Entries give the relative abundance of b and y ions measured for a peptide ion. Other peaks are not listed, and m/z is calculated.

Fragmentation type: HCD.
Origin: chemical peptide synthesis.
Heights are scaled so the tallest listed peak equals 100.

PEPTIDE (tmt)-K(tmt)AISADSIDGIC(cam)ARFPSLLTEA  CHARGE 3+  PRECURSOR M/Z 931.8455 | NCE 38
219.0975	4	y2
294.2177	5	b1²⁺
320.1452	5	y3
329.7362	13	b2²⁺
386.2783	16	b3²⁺
429.7943	16	b4²⁺
465.3128	9	b5²⁺
522.8263	100	b6²⁺
566.3423	55	b7²⁺
587.4281	11	b1
622.8843	8	b8²⁺
658.4652	7	b2
680.3978	49	b9²⁺
708.9086	33	b10²⁺
730.3981	3	y7
765.4506	10	b11²⁺
771.5493	8	b3
845.4659	4	b12²⁺
858.5813	3	b4
929.6184	4	b5
959.0350	6	b14²⁺
1032.5692	2	b15²⁺
1033.5676	4	y9
1044.6454	18	b6
1104.6047	4	y10
1124.6117	12	b17²⁺
1131.6774	8	b7
1181.1537	15	b18²⁺
1237.6957	4	b19²⁺
1244.7615	2	b8
1264.6354	10	y11
1359.7885	9	b9
1416.8098	2	b10
1434.7410	11	y13
1549.7679	5	y14
1749.8840	2	y16

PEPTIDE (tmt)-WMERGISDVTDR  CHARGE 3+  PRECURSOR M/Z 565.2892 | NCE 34
175.1190	74	y1
391.1936	9	y3
416.2495	6	b1
416.7205	23	b4²⁺
445.2312	3	b5²⁺
490.2620	48	y4
501.7733	4	b6²⁺
509.7674	16	y9²⁺
545.2892	5	b7²⁺
547.2900	11	b2
602.8027	100	b8²⁺
605.2889	9	y5
639.8090	9	y11²⁺
652.3370	14	b9²⁺
676.3326	12	b3
692.3210	26	y6
702.8608	11	b10²⁺
760.3743	96	b11²⁺
862.4265	15	y8

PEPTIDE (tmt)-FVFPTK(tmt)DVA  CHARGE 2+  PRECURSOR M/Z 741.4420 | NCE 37
377.2386	76	b1
476.3070	71	b2
589.8705	9	b6²⁺
623.3754	56	b3
647.3840	62	b7²⁺
661.4082	13	y4
696.9182	8	b8²⁺
720.4282	4	b4
762.4559	10	y5
821.4759	6	b5
859.5087	100	y6
1006.5771	48	y7
1105.6455	25	y8

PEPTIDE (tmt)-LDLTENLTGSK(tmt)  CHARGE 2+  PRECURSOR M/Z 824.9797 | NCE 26
343.2543	36	b1
376.2757	18	y1
458.2812	100	b2
463.3078	11	y2
520.3292	41	y3
571.3653	29	b3
621.3769	40	y4
672.4130	17	b4
734.4610	21	y5
801.4556	36	b5
848.5039	31	y6
915.4985	22	b6
977.5465	18	y7
1028.5825	27	b7
1078.5941	34	y8
1129.6302	18	b8
1191.6782	52	y9
1273.6837	9	b10
1306.7052	34	y10

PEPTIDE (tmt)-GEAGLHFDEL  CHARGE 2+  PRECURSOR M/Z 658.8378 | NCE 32
261.1445	3	y2
376.1714	1	y3
397.7216	100	b6²⁺
416.2343	4	b2
471.2558	22	b7²⁺
487.2714	2	b3
523.2399	3	y4
528.7692	99	b8²⁺
544.2928	13	b4
593.2905	62	b9²⁺
657.3769	63	b5
660.2988	9	y5
794.4358	13	b6

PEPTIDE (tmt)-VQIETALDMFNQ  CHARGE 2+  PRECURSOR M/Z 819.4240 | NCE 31
147.0764	27	y1
261.1194	39	y2
329.2386	7	b1
408.1878	9	y3
457.2972	10	b2
570.3813	16	b3
699.4238	35	b4
800.4716	30	b5
871.5087	55	b6
984.5927	30	b7
1099.6196	100	b8
1230.6602	38	b9
1377.7285	13	b10
1491.7715	5	b11